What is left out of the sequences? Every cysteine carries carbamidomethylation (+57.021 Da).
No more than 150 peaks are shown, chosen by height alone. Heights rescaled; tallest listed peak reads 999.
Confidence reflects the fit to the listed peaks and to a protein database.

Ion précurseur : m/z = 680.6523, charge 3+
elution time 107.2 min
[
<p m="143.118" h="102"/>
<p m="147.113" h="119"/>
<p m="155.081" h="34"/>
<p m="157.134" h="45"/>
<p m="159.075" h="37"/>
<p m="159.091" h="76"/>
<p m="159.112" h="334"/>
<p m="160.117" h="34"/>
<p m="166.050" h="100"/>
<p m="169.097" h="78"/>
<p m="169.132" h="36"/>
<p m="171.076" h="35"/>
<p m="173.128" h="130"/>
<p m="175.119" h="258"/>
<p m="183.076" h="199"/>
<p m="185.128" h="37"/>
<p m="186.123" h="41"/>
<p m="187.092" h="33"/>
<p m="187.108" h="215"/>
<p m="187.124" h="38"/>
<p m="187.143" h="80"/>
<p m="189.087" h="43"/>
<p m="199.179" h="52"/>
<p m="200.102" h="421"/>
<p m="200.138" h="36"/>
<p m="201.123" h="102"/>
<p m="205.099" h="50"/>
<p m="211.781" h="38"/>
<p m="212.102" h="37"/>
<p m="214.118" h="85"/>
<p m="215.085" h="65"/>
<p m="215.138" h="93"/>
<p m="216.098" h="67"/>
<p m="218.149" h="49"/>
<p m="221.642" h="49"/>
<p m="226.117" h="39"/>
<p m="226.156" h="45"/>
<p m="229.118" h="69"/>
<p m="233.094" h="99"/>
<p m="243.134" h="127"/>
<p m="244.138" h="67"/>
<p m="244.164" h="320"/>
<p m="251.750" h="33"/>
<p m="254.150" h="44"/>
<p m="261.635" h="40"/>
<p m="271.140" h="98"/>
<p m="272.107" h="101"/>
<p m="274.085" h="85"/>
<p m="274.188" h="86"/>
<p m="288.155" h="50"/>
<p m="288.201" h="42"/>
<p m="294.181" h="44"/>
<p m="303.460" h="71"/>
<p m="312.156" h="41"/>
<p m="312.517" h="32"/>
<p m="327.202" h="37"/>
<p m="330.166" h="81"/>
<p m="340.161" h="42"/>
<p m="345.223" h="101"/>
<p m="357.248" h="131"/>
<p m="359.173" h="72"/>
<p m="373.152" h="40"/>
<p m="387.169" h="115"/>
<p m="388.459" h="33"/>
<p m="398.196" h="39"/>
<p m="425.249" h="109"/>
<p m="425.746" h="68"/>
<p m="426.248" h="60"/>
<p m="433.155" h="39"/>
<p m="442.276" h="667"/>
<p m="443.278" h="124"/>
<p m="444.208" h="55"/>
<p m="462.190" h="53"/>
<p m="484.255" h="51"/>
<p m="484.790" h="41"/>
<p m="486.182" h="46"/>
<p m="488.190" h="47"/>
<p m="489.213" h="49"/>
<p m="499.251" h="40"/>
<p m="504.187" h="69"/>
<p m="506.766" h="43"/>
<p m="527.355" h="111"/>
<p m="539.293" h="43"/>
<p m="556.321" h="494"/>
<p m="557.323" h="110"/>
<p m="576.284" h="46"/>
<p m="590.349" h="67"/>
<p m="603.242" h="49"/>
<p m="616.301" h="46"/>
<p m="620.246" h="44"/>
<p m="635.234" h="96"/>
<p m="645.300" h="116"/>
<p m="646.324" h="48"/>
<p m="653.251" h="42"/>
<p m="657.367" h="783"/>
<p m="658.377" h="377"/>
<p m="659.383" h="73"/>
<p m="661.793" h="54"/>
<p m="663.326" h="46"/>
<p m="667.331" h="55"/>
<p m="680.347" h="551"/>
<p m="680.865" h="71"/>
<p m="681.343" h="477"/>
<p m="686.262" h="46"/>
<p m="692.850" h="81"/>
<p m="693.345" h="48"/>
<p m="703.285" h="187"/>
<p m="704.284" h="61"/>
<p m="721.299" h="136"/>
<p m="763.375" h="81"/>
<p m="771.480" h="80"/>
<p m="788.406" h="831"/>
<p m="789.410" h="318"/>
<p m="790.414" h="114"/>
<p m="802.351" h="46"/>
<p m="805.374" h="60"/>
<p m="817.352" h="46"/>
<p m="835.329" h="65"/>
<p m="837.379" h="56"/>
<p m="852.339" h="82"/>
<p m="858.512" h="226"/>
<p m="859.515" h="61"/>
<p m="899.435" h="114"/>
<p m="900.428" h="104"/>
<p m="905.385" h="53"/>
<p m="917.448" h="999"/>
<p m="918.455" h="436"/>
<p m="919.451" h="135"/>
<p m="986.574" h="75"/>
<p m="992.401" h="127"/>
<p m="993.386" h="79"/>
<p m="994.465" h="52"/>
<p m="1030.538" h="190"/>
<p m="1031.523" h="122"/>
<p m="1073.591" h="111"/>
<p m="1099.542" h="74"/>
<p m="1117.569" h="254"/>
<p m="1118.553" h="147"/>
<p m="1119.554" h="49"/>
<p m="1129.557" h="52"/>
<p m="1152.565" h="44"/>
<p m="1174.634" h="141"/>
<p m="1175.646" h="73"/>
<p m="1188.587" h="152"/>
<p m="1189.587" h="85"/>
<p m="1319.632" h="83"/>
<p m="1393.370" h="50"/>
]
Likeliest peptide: AQASMMTMASLEMTNPAVR, very high, 99%
Calculated monoisotopic mass: 2038.9308 Da
Cleavages seen: 16 of 18
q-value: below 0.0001
Protein match: Spore coat protein (BATR1942_02180, A0ABM5LUP9)
Protein positions: 107-125
Stretches of unproven order: A1-Q2, S4-M5
Annotation: 175.119 is y1, 274.188 is y2, 345.223 is y3, 442.276 is y4, 221.642 is y4²⁺, 556.321 is y5, 657.367 is y6, 788.406 is y7, 917.448 is y8, 1030.538 is y9, 1117.569 is y10, 1188.587 is y11, 1319.632 is y12, 200.102 is b2, 271.140 is b3, 489.213 is b5, 620.246 is b6, 721.299 is b7, 852.339 is b8, 425.249 is y4-NH3, 539.293 is y5-NH3, 899.435 is y8-H2O, 506.766 is y9-H2O²⁺, 1099.542 is y10-H2O, 183.076 is b2-NH3, 340.161 is b4-H2O, 703.285 is b7-H2O, 992.401 is b10-H2O, 993.386 is b10-NH3, 159.075 is internal AS, 169.097 is internal PA, 173.128 is internal SL-CO, 201.123 is internal SL, 205.099 is internal MT-CO, 212.102 is internal NP, 215.085 is internal MT-H2O, 215.138 is internal LE-CO, 216.098 is internal TN, 233.094 is internal MT, 243.134 is internal LE, 312.156 is internal SLE-H2O, 330.166 is internal SLE, 426.248 is y4-NH3 13C, 443.278 is y4 13C, 557.323 is y5 13C, 704.284 is b7-H2O 13C, 789.410 is y7 13C, 790.414 is y7 13C2, 918.455 is y8 13C, 919.451 is y8 13C2, 1189.587 is y11 13C

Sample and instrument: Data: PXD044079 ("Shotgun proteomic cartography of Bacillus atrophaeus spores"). Sample source (organism): Bacillus atrophaeus ATCC 9372. Sample details: strain: ATCC 9372; material: spores; extract: SDS-PAGE single band, trypsin digest. Peptides were generated by digestion with trypsin. MS used: Q Exactive HF.